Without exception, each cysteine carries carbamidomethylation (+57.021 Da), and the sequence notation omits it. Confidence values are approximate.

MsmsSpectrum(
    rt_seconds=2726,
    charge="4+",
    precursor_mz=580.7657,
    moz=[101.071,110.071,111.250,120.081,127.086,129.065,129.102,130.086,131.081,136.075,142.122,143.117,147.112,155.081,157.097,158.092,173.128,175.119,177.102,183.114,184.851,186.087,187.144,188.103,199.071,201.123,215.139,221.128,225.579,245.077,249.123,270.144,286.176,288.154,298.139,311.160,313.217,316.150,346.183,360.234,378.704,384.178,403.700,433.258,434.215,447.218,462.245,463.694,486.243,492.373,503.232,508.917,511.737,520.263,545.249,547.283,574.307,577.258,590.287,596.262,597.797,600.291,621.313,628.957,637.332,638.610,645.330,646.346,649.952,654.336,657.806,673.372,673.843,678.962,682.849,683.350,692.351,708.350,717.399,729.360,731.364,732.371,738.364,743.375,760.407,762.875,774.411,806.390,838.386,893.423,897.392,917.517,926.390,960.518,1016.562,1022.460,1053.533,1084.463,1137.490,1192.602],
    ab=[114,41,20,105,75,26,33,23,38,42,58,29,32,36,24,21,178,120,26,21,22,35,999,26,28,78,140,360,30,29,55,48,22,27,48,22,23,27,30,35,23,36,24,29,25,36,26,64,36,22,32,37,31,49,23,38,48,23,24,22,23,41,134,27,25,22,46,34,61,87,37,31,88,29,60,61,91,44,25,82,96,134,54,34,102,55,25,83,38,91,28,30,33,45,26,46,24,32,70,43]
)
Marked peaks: 175.119 -> y1 +R; 360.234 -> y3 +GK; 520.263 -> y4 +C; 621.313 -> y5 +T; 311.160 -> y5^2; 692.351 -> y6 +A; 806.390 -> y7 +N; 403.700 -> y7^2; 893.423 -> y8 +S; 447.218 -> y8^2; 1022.460 -> y9 +E; 511.737 -> y9^2; 1137.490 -> y10 +D; 897.392 -> y16^2; 649.952 -> y18^3 +PG; 678.962 -> y19^3 +S; 215.139 -> b2 +TI; 286.176 -> b3 +A; 158.092 -> y1-NH3; 187.144 -> a2; 462.245 -> PGHGI internal; 110.071 -> imm(H)
Putative peptide: TIASPGHGIM(+15.99)AMDESNATCGKR
Probability correct: 70%
Alternative assignments: TIASPGHGIMAM(+15.99)DESNATCGKR [30%]
Positional isomers that this scan does not fully resolve.
Measured neutral mass: 2319.034 Da

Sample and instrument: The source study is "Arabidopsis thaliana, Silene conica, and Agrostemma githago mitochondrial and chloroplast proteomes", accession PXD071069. The study asks how loss of mitochondrial tRNA and ribosomal protein genes has reshaped the mitochondrial translation machinery, by comparing proteomes of purified mitochondria, purified chloroplasts and total leaf tissue across flowering plants with different mitochondrial gene content. Two biological replicates were taken per species and sample type. This subset holds the Arabidopsis thaliana purified chloroplast replicates. Experimental condition: organism: Arabidopsis thaliana; strain: Col-0; material: purified chloroplasts from rosette leaves; time: about 9 weeks after sowing; medium: potting mix, short day (10 h light); extract: PreOmics iST lysis, S-trap tryptic digest. The proteins were cleaved with trypsin. Fragmentation by HCD; spectra measured on Q Exactive HF.